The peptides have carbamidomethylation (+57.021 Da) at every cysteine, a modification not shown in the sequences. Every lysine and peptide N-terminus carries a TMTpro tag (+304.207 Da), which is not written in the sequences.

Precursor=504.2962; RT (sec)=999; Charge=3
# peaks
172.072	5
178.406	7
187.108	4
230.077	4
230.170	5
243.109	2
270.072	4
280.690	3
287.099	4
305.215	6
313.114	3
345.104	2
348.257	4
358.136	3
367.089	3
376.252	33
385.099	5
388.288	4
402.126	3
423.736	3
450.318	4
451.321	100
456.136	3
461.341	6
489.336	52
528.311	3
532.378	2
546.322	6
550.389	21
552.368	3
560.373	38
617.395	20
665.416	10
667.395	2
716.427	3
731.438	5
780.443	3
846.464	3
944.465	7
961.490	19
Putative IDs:
#1 AIAGNDDVK (99%)
PTMs: only the fixed ones
Molecular formula: C53[13C]14H113N13[15N]4O21
Theoretical neutral mass: 1509.8648 Da
Intensity explained: 85%
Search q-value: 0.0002
Protein: Armadillo repeat-containing protein 6 (ARMC6, Q6NXE6)
Position in protein: 353-361
Protein's organism: Homo sapiens
Peak labels: GN internal = 172.072 | ND internal = 230.077 | AGN internal = 243.109 | GND internal = 287.099 | cleaved tag = 305.215 | NDD internal = 345.104 | a(1) = 348.257 | AGND internal = 358.136 | b(1) = 376.252 | GNDD internal = 402.126 | y(1) = 451.321 | a(2) = 461.341 | b(2) = 489.336 | a(3) = 532.378 | y(2) = 550.389 | b(3) = 560.373 | b(4) = 617.395 | y(3) = 665.416 | b(5) = 731.438 | y(4) = 780.443 | b(6) = 846.464 | b(7)-NH3 = 944.465 | b(7) = 961.490

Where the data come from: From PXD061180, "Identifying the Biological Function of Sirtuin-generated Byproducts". In terms of species, the sample is from Homo sapiens. Sample conditions: strain: HCT116; material: cell lysate; extract: soluble fraction after 48-58 °C heat gradient; multiplexed treatments: water control, O-acetyl-ADP-ribose, ADP-ribose, nicotinamide, NAD, AMP (1 mM each). Protease used: trypsin. Instrument used: Orbitrap Fusion Lumos. Fragmentation used: HCD.